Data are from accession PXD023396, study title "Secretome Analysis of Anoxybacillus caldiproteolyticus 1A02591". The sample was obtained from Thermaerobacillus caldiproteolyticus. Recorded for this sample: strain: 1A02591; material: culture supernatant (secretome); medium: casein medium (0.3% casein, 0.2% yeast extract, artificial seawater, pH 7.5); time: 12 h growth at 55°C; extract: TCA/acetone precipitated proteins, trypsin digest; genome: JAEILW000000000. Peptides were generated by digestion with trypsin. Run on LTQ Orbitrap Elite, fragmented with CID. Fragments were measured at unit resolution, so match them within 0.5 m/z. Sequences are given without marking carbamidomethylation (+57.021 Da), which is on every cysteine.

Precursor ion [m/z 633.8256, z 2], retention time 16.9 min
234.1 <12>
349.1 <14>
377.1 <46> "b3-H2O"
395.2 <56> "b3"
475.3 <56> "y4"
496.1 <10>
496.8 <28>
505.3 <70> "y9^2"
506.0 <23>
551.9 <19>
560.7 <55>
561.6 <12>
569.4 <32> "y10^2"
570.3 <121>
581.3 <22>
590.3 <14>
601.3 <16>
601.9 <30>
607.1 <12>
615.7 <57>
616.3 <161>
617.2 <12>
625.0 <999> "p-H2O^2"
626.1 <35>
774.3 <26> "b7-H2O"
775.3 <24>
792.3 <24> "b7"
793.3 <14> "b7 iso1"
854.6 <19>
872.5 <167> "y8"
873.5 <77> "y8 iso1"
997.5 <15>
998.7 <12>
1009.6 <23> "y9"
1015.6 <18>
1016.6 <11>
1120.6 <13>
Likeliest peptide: EQHPNADKLSK - 99%
Molecular formula: C53H87N17O19 | Monoisotopic mass: 1265.6364 Da | Precursor mass error: +0.2 ppm | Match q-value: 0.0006 | Protein: Phenylalanine--tRNA ligase beta subunit (pheT, A0A7V9Z493) | Measured neutral mass: 1265.637 Da | Stretches of unproven order: P4-D7, K8-K11